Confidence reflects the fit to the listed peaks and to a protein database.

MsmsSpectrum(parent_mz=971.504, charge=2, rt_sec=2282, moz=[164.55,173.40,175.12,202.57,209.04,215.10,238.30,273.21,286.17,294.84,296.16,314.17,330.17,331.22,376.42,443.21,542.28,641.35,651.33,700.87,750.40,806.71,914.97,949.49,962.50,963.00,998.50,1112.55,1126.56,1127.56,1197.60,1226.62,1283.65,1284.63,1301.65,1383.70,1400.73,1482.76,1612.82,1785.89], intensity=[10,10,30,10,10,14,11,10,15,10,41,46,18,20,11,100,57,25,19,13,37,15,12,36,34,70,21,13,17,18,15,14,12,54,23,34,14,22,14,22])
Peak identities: 175.12 is y1 +R | 331.22 is y2 +R | 1301.65 is y11 | 651.33 is y11++ | 1400.73 is y12 +V | 700.87 is y12++ | 750.40 is y13++ +V | 914.97 is y16++ +TVE | 215.10 is b2 +[+42.0106]-AT | 314.17 is b3 +V | 443.21 is b4 +E | 542.28 is b5 +V | 641.35 is b6 +V | 1112.55 is b11 | 1482.76 is b14 +LQE | 998.50 is y8-NH3 | 1126.56 is y9-NH3 | 1197.60 is y10-NH3 | 1283.65 is y11-H2O | 1284.63 is y11-NH3 | 1383.70 is y12-NH3 | 296.16 is b3-H2O | 286.17 is a3 | 962.50 is precursor-H2O++ | 963.00 is precursor-NH3++ | 330.17 is internal-TVE | 1127.56 is y9-NH3 isotope
Putative peptide: [+42.0106]-ATVEVVSAQNALQEERR (99%)
Modifications: acetylation on the N-terminus
Molecular formula: C80H136N26O30
Monoisotopic mass: 1940.9916 Da
Explained intensity: 81%
Protein: Alanine and glutamic acid rich protein (Q949L6)
Protein's organism: Beta vulgaris
Observed mass: 1940.993 Da
Residues the ladder does not order: S7-A11, L12-E14

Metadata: The enzyme used for digestion was trypsin. The instrument in this experiment was Orbitrap Fusion; ions were fragmented by HCD.